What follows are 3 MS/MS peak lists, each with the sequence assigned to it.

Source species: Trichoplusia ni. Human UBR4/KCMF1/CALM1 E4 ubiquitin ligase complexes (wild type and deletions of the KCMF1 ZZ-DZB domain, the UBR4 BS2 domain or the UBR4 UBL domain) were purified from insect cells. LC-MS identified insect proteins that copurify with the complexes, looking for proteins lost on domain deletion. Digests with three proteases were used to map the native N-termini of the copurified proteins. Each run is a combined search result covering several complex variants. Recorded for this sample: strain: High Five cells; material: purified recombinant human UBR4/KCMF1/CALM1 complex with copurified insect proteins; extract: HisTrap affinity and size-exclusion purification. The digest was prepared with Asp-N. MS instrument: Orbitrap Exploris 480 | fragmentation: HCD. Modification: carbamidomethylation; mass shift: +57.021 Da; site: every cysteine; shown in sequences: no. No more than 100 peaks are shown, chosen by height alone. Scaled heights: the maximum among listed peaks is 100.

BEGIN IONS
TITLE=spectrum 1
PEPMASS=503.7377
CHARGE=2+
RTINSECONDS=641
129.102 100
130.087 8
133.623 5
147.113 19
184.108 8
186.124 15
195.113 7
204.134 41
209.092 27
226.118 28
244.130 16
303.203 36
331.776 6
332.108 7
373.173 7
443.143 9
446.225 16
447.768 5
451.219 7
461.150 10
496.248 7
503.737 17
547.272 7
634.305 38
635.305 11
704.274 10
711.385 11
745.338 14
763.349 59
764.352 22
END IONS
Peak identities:
m/z 129.10: y1-H2O
m/z 763.35: y7
m/z 204.13: y2
m/z 634.31: y6
m/z 303.20: y3
m/z 226.12: b2-H2O
m/z 764.35: y7 isotope
m/z 147.11: y1
m/z 503.74: parent^2+
m/z 446.23: y8^2+
m/z 244.13: b2
m/z 186.12: y2-H2O
m/z 745.34: y7-H2O
m/z 635.31: y6 isotope
m/z 461.15: int(ESED)
m/z 704.27: b6
m/z 130.09: y1-NH3
m/z 547.27: y5
m/z 373.17: b3
m/z 332.11: int(SED)
ID: DKESEDVGK
Reliability: 99%
Other candidates: nothing close

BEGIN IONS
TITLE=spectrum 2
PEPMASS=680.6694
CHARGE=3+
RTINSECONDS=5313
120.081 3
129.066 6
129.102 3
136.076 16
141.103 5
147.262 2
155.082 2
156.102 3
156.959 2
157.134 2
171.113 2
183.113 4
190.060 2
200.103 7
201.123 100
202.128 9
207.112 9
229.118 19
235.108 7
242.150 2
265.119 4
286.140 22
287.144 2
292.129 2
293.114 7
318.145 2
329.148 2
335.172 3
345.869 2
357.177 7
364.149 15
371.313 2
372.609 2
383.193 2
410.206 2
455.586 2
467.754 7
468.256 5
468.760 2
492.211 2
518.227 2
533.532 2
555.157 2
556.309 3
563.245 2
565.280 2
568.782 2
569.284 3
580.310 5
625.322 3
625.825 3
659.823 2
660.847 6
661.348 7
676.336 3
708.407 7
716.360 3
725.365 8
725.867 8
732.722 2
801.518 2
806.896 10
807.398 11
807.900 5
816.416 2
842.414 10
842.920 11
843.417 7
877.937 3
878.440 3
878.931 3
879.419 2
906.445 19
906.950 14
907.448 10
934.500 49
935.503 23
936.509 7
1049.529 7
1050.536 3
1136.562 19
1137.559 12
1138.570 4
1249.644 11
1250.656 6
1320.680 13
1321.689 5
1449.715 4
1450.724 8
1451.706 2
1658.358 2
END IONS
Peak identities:
m/z 201.12: a2
m/z 934.50: y7
m/z 935.50: y7 isotope
m/z 286.14: b3
m/z 1136.56: y9
m/z 229.12: b2
m/z 906.45: y16^2+
m/z 136.08: Y immonium
m/z 364.15: int(AYE)
m/z 906.95: y16^2+ isotope
m/z 1320.68: y11
m/z 1137.56: y9 isotope
m/z 807.40: y13^2+ isotope
m/z 1249.64: y10
m/z 842.92: y14^2+ isotope
m/z 907.45: y16^2+ 2nd isotope
m/z 806.90: y13^2+
m/z 842.41: y14^2+
m/z 202.13: a2 isotope
m/z 207.11: int(AY-CO)
m/z 725.37: y12^2+
m/z 1450.72: y12 isotope
m/z 725.87: y12^2+ isotope
m/z 357.18: b4
m/z 235.11: int(AY)
m/z 661.35: y11^2+ isotope
m/z 293.11: int(YE)
m/z 200.10: int(GAA)
m/z 1049.53: y8
m/z 467.75: y7^2+
m/z 936.51: y7 2nd isotope
m/z 708.41: y5
m/z 843.42: y14^2+ 2nd isotope
m/z 1250.66: y10 isotope
m/z 129.07: int(GA)
m/z 660.85: y11^2+
m/z 1321.69: y11 isotope
m/z 580.31: y4
m/z 468.26: y7^2+ isotope
m/z 807.90: y13^2+ 2nd isotope
m/z 1449.72: y12
m/z 265.12: int(YE-CO)
m/z 1138.57: y9 2nd isotope
m/z 716.36: y12-H2O^2+
m/z 878.44: y15^2+ isotope
m/z 625.32: y10^2+
m/z 877.94: y15^2+
m/z 625.83: y10^2+ isotope
m/z 1050.54: y8 isotope
m/z 287.14: b3 isotope
m/z 410.21: b5-H2O
m/z 242.15: int(LGA)
m/z 171.11: int(LG)
m/z 468.76: y7^2+ 2nd isotope
m/z 568.78: y9^2+
ID: DLGAAYEALSDPEKRELY
Reliability: 99%
Other candidates: nothing close

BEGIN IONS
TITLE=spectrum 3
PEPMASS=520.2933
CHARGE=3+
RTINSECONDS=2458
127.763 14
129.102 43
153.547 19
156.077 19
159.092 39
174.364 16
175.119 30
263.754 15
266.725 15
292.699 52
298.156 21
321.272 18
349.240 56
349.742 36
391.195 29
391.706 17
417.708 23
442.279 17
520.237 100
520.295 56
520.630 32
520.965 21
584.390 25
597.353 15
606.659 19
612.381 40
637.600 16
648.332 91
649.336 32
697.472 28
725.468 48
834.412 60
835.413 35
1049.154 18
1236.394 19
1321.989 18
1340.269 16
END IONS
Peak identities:
m/z 648.33: y5
m/z 834.41: y6
m/z 520.30: parent^3+
m/z 725.47: b6
m/z 612.38: b5
m/z 159.09: W immonium
m/z 835.41: y6 isotope
m/z 520.63: parent^3+ isotope
m/z 649.34: y5 isotope
m/z 175.12: y1
m/z 391.20: y3
m/z 697.47: a6
m/z 584.39: a5
m/z 417.71: y6^2+
m/z 520.97: parent^3+ 2nd isotope
ID: DRKVIIWKESER
Reliability: 90%
Other candidates: nothing close